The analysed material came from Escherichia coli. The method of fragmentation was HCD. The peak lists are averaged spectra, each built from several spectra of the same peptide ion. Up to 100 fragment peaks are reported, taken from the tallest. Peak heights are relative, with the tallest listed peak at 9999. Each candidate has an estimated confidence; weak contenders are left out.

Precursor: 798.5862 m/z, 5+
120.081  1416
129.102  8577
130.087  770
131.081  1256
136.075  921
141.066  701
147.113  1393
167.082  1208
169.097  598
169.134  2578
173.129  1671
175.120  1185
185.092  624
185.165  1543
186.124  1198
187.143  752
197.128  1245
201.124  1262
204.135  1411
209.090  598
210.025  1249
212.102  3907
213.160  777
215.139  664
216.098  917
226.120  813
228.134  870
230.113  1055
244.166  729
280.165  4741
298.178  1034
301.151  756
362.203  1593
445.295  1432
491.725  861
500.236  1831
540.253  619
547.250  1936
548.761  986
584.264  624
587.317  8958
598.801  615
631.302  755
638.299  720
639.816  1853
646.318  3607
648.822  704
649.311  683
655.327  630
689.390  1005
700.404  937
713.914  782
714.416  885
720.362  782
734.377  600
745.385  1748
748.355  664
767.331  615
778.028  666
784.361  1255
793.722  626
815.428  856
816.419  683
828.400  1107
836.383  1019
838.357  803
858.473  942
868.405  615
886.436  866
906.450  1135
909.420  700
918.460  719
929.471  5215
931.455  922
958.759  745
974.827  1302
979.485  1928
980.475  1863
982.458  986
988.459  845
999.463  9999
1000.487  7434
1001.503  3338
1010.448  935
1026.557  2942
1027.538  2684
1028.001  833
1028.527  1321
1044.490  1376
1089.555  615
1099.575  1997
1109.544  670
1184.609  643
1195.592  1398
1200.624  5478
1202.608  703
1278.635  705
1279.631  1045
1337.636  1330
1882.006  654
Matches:
1. ASAAESAGGHLDPQN(+0.98)TGKHEGPEGAGHLGDLPALVVNNDGK (90%)
Mods: deamidation on N15
Molecular formula: C167H262N52O62
Intensity explained: 24%
Source protein: Superoxide dismutase [Cu-Zn] (sodC, P0AGD1)
Residues: 83-123
Protein's organism: Escherichia coli
Order taken from the database: A1-A3, E5-D12, P13-H19, E20-L31, P32-A33, N37-D39
What each peak is: 147.113 -> y1, 204.135 -> y2, 547.250 -> y5, 646.318 -> y6, 745.385 -> y7, 858.473 -> y8, 1026.557 -> y10, 720.362 -> y22^3+, 974.827 -> y29^3+, 230.113 -> b3, 301.151 -> b4, 988.459 -> b31^3+, 1044.490 -> b33^3+, 129.102 -> y1-18, 130.087 -> y1-17, 186.124 -> y2-18, 141.066 -> b2-18, 212.102 -> b3-18, 131.081 -> a2, 216.098 -> internal-SAG